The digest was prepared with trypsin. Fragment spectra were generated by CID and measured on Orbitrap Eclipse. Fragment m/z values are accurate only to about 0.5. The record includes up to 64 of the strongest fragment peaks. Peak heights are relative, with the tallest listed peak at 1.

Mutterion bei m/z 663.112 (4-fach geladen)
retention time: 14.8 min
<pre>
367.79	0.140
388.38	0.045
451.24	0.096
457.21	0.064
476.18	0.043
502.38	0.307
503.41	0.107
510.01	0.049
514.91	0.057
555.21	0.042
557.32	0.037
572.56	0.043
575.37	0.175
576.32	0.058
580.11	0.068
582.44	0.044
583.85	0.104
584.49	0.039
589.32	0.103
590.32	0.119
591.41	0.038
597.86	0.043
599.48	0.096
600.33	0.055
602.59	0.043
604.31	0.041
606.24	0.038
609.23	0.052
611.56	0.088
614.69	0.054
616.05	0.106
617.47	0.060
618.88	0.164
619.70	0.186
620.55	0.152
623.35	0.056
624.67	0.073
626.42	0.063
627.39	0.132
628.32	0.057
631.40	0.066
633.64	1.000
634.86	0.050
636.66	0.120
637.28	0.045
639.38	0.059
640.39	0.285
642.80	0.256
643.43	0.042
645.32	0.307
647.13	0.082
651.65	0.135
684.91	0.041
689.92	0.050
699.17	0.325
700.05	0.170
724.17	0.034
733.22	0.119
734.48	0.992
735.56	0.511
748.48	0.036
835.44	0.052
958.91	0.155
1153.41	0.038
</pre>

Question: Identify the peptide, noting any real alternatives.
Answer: (+304.21)-SGNANSSSSAAASSK(+304.21)PGEK(+304.21)
Match confidence: 99%
Other possibilities: none found

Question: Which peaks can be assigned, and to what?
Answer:
- 367.79: y4(2+)
- 451.24: y1
- 575.37: b10-H2O(2+)
- 583.85: y5(2+)
- 619.70: b11(2+)
- 627.39: y6(2+)
- 637.28: y3
- 699.17: b13(2+)
- 734.48: y4
- 735.56: y4 13C
- 748.48: b5
- 835.44: b6
- 958.91: b15(2+)

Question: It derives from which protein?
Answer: Transcription factor SOX-4 (SOX4, Q06945), residues 136 to 154.

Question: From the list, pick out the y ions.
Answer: y1, y3, y4, y5 and y6.

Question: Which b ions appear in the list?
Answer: b5, b6, b11, b13 and b15.

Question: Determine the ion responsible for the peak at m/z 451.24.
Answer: For m/z 451.24, the assignment is y1: the last residue (K), charge 1+.